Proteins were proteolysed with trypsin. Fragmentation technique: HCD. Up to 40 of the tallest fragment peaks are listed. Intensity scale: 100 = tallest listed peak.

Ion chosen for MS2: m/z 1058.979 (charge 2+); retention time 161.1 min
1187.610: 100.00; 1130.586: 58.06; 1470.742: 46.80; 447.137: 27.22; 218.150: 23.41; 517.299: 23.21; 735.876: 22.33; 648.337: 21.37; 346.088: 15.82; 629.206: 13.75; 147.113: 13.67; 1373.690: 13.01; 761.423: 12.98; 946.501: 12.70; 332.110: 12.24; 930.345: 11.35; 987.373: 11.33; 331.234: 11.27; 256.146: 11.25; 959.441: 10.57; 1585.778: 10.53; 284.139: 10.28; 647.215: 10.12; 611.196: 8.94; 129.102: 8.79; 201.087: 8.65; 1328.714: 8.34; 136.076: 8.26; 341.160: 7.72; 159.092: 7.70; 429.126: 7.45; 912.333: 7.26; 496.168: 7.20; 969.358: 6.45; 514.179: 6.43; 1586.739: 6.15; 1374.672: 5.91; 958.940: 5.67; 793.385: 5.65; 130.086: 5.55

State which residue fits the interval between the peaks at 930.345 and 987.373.
It works out to 57.028, which fits glycine (G) (residue mass 57.021).

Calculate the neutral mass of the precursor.
2115.943 Da, from (m/z − 1.00728) × 2.

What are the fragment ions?
y1 at 147.11, y2 at 218.15, y3 at 331.23, y5 at 517.30, y6 at 648.34, y7 at 761.42, y9 at 946.50, y11 at 1130.59, y12 at 1187.61, y13 at 1373.69, y14 at 1470.74, y14^2+ at 735.88, y15 at 1585.78, y15^2+ at 793.39, y18^2+ at 958.94, b2 at 201.09, b6 at 647.22, b8 at 930.35, b9 at 987.37, y1-H2O at 129.10, y1-NH3 at 130.09, b5-H2O at 514.18, b6-H2O at 629.21, b8-H2O at 912.33, b9-H2O at 969.36, int(PW-CO) at 256.15, int(PW) at 284.14, int(TN[+0.9840]D) at 332.11, int(PWG) at 341.16, int(N[+0.9840]DD) at 346.09, int(TN[+0.9840]DD) at 447.14, Imm-W at 159.09, y18^2+ isotope at 959.44

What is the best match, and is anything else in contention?
EATN[+0.9840]DDPWGPSGQLMGEIAK
Confidence: confident

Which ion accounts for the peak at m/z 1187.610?
m/z 1187.610 is y12: the last 12 residues (GPSGQLMGEIAK), charge 1+.

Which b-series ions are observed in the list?
b2, b6, b8 and b9.

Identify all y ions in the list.
y1, y2, y3, y5, y6, y7, y9, y11, y12, y13, y14, y15 and y18.